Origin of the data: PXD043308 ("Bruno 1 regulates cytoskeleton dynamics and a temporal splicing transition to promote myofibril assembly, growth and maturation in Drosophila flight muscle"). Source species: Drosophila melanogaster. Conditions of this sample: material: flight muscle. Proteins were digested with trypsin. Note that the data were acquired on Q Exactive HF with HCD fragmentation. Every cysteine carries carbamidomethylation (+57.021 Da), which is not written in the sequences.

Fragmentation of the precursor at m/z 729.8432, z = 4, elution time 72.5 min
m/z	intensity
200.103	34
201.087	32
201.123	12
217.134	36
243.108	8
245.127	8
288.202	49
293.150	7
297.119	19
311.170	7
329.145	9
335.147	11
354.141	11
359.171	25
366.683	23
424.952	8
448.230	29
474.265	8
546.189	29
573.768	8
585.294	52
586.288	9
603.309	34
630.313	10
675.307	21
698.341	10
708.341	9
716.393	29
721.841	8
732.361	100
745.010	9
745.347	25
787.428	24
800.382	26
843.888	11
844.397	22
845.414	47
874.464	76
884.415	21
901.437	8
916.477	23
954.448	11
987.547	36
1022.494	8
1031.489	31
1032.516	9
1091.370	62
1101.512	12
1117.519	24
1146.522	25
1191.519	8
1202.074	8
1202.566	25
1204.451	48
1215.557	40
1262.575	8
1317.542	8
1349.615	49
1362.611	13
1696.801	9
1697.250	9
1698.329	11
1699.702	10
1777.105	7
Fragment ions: 335.147 -> y2 +CR | 448.230 -> y3 +L | 585.294 -> y4 +H | 293.150 -> y4(2+) | 732.361 -> y5 +F | 366.683 -> y5(2+) | 916.477 -> y7 +AI | 1031.489 -> y8 +D | 1191.519 -> y9 +C | 1262.575 -> y10 +A | 1349.615 -> y11 +S | 675.307 -> y11(2+) | 800.382 -> y13(2+) +HI | 843.888 -> y14(2+) +S | 745.010 -> y19(3+) | 1202.074 -> y21(2+) +GL | 844.397 -> y22(3+) +Q | 200.103 -> b3 +GAA | 329.145 -> b4 +E | 1022.494 -> y17-H2O(2+) | 1362.611 -> b26-H2O(2+) | 243.108 -> GQG internal
First choice: GAAEGQGLGNDFLSHISACDAIFHLCR
Reliability: confident, 99%
Mods: only the fixed ones | Order not shown by the fragments: G1-A3, G7-L8, G9-L13, H15-I16, A21-I22, C26-R27